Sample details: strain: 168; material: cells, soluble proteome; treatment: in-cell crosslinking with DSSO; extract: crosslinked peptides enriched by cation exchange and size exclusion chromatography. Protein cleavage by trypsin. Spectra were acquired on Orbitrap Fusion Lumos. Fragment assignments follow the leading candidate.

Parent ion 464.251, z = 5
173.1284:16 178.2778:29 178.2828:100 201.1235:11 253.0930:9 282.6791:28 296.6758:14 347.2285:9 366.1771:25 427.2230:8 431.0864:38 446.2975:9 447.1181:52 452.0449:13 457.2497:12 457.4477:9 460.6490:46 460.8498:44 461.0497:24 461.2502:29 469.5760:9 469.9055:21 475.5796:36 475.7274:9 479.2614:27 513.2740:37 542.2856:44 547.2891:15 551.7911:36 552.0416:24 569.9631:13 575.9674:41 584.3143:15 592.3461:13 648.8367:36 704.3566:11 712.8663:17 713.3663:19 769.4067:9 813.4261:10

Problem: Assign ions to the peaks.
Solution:
347.2285	y3 +SLK
446.2975	y4 +V
584.3143	y10²⁺
648.8367	y11²⁺ +E
712.8663	y12²⁺ +Q
475.5796	y12³⁺
769.4067	y13²⁺ +L
513.2740	y13³⁺
542.2856	y14³⁺ +S
575.9674	y15³⁺ +T
366.1771	b3 +LDH
479.2614	b4 +I
592.3461	b5 +L
296.6758	b5²⁺
704.3566	y12-NH3²⁺
461.2502	b4-H2O
201.1235	a2
460.6490	p-H2O⁵⁺
460.8498	p-NH3⁵⁺
253.0930	int(DH)
461.0497	p-NH3⁵⁺ isotope
713.3663	y12²⁺ isotope

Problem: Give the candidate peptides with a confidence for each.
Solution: LDHILTSLQENDRQHAVSLK - confident, 99%

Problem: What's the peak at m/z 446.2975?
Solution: The m/z 446.2975 peak is y4, meaning the last 4 residues (VSLK), charge 1+.

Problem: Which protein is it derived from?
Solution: 7-carboxy-7-deazaguanine synthase (queE, O31677), residues 142 to 161.